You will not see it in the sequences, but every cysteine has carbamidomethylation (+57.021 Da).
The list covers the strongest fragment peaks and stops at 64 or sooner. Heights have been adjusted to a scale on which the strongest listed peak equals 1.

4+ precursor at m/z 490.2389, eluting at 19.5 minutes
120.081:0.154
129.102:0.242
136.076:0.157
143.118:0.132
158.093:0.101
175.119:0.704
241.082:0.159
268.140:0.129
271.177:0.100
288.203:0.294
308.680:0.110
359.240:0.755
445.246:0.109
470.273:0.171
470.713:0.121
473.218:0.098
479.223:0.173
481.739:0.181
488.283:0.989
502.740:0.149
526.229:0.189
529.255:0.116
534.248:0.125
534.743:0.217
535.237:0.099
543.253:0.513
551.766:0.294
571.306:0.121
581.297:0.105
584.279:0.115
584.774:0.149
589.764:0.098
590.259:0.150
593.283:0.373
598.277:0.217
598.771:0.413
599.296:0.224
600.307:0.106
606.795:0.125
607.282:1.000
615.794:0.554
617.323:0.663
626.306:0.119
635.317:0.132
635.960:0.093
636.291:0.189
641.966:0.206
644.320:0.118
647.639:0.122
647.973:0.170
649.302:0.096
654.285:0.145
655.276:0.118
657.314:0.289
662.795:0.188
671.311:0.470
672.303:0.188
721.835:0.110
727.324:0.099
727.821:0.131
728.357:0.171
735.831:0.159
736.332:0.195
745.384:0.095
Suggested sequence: QREEEERQQQEEALR
Posterior probability: 99%
Other candidates: none in contention
Mods: none
Molecular formula: C77H128N28O32
Share of listed intensity explained: 59%
Backbone bonds with an ion: 8 of 14
Source protein: GRB10-interacting GYF protein 2 (Gigyf2, Q6Y7W8)
Location: 808-822
Precursor neutral mass: 1956.926 Da
Stretches of unproven order: Q1-E4, E5-R7
Ions assigned: y1 at 175.12 | y2 at 288.20 | y3 at 359.24 | y4 at 488.28 | y5 at 617.32 | y6 at 745.38 | b4 at 543.25 | b7²⁺ at 479.22 | b9²⁺ at 607.28 | b10²⁺ at 671.31 | b11²⁺ at 735.83 | y1-NH3 at 158.09 | y2-NH3 at 271.18 | y4-H2O at 470.27 | y6-NH3 at 728.36 | y10-NH3²⁺ at 635.32 | b2-NH3 at 268.14 | b4-NH3 at 526.23 | b5-H2O at 654.29 | b7-NH3²⁺ at 470.71 | b8-H2O²⁺ at 534.25 | b8-NH3²⁺ at 534.74 | b9-H2O²⁺ at 598.28 | b9-NH3²⁺ at 598.77 | b10-NH3²⁺ at 662.80 | b11-NH3²⁺ at 727.32 | b11-NH3²⁺+i at 727.82 | b11²⁺+i at 736.33

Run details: The sample comes from Mus musculus. Conditions of this sample: material: keratinocytes; genotype: Cre-inducible TurboID-MAP3K1 transgenic. The sample was digested using trypsin. Mass spectrometer: Orbitrap Eclipse. Fragmentation method: HCD.